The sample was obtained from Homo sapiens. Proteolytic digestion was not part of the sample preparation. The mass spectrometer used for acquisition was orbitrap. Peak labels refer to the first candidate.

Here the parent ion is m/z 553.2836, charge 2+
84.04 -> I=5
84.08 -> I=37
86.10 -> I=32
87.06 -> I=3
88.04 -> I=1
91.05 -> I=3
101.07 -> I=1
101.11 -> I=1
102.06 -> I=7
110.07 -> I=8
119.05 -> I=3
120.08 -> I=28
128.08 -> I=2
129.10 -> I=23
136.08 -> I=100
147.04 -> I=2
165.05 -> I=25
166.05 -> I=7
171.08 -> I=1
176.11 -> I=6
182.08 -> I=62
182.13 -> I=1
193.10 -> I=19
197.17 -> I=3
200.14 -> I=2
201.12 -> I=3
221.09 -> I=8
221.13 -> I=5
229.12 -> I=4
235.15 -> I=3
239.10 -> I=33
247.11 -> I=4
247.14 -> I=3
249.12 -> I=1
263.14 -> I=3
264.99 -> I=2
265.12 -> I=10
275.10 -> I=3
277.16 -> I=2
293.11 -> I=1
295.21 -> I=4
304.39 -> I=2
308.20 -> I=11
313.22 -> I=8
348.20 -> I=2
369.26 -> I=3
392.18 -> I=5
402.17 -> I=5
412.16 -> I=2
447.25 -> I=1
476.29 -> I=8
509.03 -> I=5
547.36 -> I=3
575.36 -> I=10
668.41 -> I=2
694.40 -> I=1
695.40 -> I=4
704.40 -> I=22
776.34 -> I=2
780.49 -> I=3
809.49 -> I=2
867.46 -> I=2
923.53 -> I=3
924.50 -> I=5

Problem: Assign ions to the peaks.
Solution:
* 182.08 = y1
* 239.10 = y2
* 402.17 = y3
* 200.14 = b2
* 313.22 = b3
* 476.29 = b4
* 575.36 = b5
* 704.40 = b6
* 867.46 = b7
* 221.09 = y2-H2O
* 182.13 = b2-H2O
* 295.21 = b3-H2O
* 101.11 = a1
* 547.36 = a5
* 201.12 = int. VE-CO
* 229.12 = int. VE
* 235.15 = int. YV-CO
* 263.14 = int. YV
* 265.12 = int. EY-CO
* 275.10 = int. EY-H2O
* 277.16 = int. IY
* 293.11 = int. EY
* 392.18 = int. YVE
* 84.04 = imm(E-H2O)
* 84.08 = imm(K-NH3)
* 86.10 = imm(L/I)
* 102.06 = imm(E)
* 136.08 = imm(Y)

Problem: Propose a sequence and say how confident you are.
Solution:
1. KAIYVEYGY 0.99

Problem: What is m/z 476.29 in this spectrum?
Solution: The peak at m/z 476.29 is the ion b4, which here means the first 4 residues (KAIY), charge 1+.

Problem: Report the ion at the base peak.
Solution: Ion imm(Y) is the peak at m/z 136.08: the immonium ion of tyrosine.

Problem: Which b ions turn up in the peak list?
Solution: b2, b3, b4, b5, b6 and b7.